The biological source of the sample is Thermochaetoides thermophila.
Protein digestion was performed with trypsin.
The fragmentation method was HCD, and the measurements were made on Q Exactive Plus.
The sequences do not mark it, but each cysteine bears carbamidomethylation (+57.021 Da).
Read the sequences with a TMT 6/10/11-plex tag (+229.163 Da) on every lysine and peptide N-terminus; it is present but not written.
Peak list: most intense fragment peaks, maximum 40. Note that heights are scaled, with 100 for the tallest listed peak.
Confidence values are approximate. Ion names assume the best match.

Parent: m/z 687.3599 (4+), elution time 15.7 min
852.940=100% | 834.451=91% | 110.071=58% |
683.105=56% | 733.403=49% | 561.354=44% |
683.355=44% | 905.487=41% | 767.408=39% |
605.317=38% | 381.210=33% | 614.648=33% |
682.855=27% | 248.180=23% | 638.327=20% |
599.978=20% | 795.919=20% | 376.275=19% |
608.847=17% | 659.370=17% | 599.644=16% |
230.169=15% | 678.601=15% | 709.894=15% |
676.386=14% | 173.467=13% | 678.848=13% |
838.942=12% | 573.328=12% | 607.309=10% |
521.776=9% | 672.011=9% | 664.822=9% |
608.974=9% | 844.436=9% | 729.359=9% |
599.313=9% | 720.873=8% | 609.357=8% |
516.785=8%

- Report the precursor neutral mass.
  Applying (m/z − 1.00728) × 4 yields 2745.410 Da.

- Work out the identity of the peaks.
  376.275 (y1+), 561.354 (y3+), 676.386 (y4+), 733.403 (y5+), 834.451 (y6+), 905.487 (y7+), 521.776 (y8++), 607.309 (y10++), 664.822 (y11++), 381.210 (b4++), 516.785 (b7++), 573.328 (b8++), 608.847 (b9++), 659.370 (b10++), 709.894 (b11++), 767.408 (b12++), 795.919 (b13++), 852.940 (b14++), 614.648 (b15+++), 638.327 (b16+++), 672.011 (b17+++), 729.359 (b19+++), 682.855 (parent-H2O++++), 683.105 (parent-NH3++++), 110.071 (imm. H), 230.169 (whole tag), 683.355 (parent-NH3++++ 13C)

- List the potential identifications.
  YRPDTLGLATTN(deam)GNHATGDGQK, secure